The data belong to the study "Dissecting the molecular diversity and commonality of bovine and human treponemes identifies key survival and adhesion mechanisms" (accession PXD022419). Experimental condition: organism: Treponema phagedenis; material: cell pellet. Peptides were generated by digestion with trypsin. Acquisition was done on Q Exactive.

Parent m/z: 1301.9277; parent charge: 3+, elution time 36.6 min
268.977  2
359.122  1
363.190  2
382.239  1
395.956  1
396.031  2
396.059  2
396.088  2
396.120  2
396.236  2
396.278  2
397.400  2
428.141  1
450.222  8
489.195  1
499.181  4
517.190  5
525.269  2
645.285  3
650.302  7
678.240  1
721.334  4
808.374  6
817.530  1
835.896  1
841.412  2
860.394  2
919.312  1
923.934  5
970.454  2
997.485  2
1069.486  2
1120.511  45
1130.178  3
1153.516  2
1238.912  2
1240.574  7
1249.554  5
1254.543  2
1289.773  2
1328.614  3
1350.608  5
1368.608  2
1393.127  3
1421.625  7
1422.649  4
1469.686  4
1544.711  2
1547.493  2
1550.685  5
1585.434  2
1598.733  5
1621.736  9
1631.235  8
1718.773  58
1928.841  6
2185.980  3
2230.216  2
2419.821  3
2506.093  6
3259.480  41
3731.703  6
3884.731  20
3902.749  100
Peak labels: 1718.773 (y17), 1120.511 (y11), 3259.480 (y32), 1621.736 (y16), 450.222 (y4), 650.302 (y6), 1421.625 (y14), 1240.574 (b13), 2506.093 (y24), 3731.703 (y37), 808.374 (y8), 1928.841 (b20), 517.190 (b6), 1550.685 (y15), 1350.608 (y13), 1249.554 (y12), 1598.733 (b17), 923.934 (y18^2), 499.181 (b6-H2O), 721.334 (y7), 1469.686 (b16), 2185.980 (b22), 645.285 (b7), 525.269 (int. PVEQA), 970.454 (b10), 363.190 (y3), 1153.516 (y22^2), 841.412 (b9), 489.195 (a6)
Best match: GDASGEKPVEQAASAAENSEEKPAEATEPNTSAAESSEK [high]
PTMs: none
Molecular formula: C157H251N45O71
Precursor error: +5.1 ppm
Share of listed intensity explained: 58%
Bonds covered: 23 of 38
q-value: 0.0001
From protein: Large ribosomal subunit protein uL10 (rplJ, A0A0B7GYU5)
Position in protein: 165-203
Measured neutral mass: 3902.761 Da
Order not fixed by the main ion series: G1-D2, A3-E6, P8-V9, Q11-A13, S14-A15, N18-E20, P29-T31, A34-E35, S37-K39